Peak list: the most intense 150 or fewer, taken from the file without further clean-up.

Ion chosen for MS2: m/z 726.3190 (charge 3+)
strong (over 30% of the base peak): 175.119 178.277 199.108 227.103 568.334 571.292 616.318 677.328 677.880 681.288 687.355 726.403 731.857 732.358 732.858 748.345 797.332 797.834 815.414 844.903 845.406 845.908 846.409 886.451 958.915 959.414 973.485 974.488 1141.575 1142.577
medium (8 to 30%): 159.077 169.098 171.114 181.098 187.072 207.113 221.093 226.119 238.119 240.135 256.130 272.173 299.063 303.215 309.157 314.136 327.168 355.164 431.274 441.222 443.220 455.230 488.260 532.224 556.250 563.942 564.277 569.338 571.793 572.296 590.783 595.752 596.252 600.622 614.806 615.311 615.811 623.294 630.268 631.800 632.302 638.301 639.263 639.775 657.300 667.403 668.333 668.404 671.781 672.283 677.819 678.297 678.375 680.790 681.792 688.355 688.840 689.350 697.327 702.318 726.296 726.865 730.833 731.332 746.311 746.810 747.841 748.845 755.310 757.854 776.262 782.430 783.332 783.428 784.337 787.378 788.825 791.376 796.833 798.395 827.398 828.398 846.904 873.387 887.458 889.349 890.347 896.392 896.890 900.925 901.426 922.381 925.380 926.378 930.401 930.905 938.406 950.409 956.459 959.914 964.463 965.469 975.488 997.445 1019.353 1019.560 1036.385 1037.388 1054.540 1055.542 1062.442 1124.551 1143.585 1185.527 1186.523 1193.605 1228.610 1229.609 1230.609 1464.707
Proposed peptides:
1) ADNPS(ph)PNLM(ox)PASAQAQNAQR: 99%
Modifications: phosphorylation on S5 and oxidation on M9
Calculated monoisotopic mass: 2175.9368 Da
Intensity explained: 28%
Cleavages seen: 11 of 19
Precursor neutral mass: 2175.935 Da
Order taken from the database: A1-D2, N3-N7, P10-A11, N17-Q19
Marked peaks:
* 159.08 = a2
* 175.12 = y1
* 187.07 = b2
* 238.12 = internal PAS-H2O
* 256.13 = internal PAS
* 327.17 = internal PASA
* 455.23 = internal PASAQ
* 488.26 = y4
* 571.29 = y11++
* 571.79 = y11++ isotope
* 572.30 = y11++ 2nd isotope
* 616.32 = y5
* 687.36 = y6
* 688.36 = y6 isotope
* 689.35 = y6 2nd isotope
* 776.26 = b7
* 791.38 = b8-H3PO4
* 798.40 = y7-NH3
* 815.41 = y7
* 886.45 = y8
* 887.46 = y8 isotope
* 889.35 = b8
* 890.35 = b8 isotope
* 938.41 = b9-H3PO4
* 956.46 = y9-NH3
* 973.49 = y9
* 974.49 = y9 isotope
* 975.49 = y9 2nd isotope
* 1019.35 = b9-NH3
* 1036.39 = b9
* 1037.39 = b9 isotope
* 1124.55 = y11-NH3
* 1141.58 = y11
* 1142.58 = y11 isotope
* 1143.59 = y11 2nd isotope

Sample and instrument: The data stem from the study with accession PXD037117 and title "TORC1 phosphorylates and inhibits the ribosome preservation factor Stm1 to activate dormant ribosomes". The study's record names Saccharomyces cerevisiae and Homo sapiens. Sample conditions: extract: phosphopeptides (Fe(III)-IMAC enrichment). Acquired on Orbitrap Fusion Lumos.